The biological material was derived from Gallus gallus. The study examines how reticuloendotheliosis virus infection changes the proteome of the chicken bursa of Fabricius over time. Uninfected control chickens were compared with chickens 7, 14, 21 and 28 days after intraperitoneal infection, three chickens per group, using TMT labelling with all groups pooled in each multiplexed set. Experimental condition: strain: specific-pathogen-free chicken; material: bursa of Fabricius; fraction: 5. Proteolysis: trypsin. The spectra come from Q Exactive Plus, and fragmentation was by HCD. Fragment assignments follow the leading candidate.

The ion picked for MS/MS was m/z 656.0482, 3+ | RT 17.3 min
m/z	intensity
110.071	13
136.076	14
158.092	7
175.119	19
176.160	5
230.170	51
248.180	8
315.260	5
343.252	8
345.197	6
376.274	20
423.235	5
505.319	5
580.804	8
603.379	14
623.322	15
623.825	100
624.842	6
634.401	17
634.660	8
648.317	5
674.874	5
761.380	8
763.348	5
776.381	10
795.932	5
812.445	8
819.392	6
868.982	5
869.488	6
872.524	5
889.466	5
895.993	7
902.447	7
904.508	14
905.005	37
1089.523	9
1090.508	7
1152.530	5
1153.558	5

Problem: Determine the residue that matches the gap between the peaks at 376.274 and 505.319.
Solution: Between the peaks lies a gap of 129.045, matching glutamate (E), for which the residue mass is 129.043.

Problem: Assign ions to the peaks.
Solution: 376.274 y1 | 505.319 y2 | 603.379 y6++ | 812.445 y10++ | 343.252 b1 | 761.380 b5 | 674.874 b8++ | 795.932 b10++ | 315.260 a1 | 230.170 tag ion

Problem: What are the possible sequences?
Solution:
#1 [+229.1629]-LSSEDK[+229.1629]ETIEK[+229.1629], 99%

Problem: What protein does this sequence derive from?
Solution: Endoplasmic reticulum chaperone BiP (HSPA5, Q90593), residues 584 to 594.

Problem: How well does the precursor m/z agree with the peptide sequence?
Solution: The mass error is -0.6 ppm, as the calculated m/z is 656.0486.

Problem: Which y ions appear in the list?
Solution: y1, y2, y6 and y10.